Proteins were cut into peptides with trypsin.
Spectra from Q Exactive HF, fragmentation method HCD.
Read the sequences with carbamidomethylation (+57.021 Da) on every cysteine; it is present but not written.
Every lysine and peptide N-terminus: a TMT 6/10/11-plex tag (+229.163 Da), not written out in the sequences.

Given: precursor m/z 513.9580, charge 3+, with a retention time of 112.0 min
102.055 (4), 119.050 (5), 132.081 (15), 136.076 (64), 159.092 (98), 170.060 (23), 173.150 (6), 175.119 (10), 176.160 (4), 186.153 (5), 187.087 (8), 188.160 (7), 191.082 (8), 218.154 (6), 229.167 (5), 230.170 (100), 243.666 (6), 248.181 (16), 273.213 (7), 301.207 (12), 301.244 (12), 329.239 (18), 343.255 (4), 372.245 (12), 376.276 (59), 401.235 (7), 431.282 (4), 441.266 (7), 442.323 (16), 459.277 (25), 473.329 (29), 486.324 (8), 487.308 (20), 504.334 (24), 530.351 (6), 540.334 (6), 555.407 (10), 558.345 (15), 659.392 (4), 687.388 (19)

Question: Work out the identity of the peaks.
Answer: 376.276 [y1 +K], 504.334 [y2 +Q], 301.207 [b1 +A], 372.245 [b2 +A], 459.277 [b3 +S], 558.345 [b4 +V], 687.388 [b5 +E], 486.324 [y2-H2O], 487.308 [y2-NH3], 441.266 [b3-H2O], 540.334 [b4-H2O], 273.213 [a1], 431.282 [a3], 530.351 [a4], 659.392 [a5], 102.055 [imm E], 136.076 [imm Y], 159.092 [imm W], 230.170 [whole tag]

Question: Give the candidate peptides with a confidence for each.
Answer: AASVEYWQK
Match probability: 99%

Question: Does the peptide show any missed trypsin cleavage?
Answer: Missed cleavages: none.

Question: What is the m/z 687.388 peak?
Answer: The peak at m/z 687.388 comes from b5, that is, the first 5 residues (AASVE), charge 1+.

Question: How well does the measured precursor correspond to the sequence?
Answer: The error is +1.5 ppm, given a calculated m/z of 513.9572.

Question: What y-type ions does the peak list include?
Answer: y1 and y2.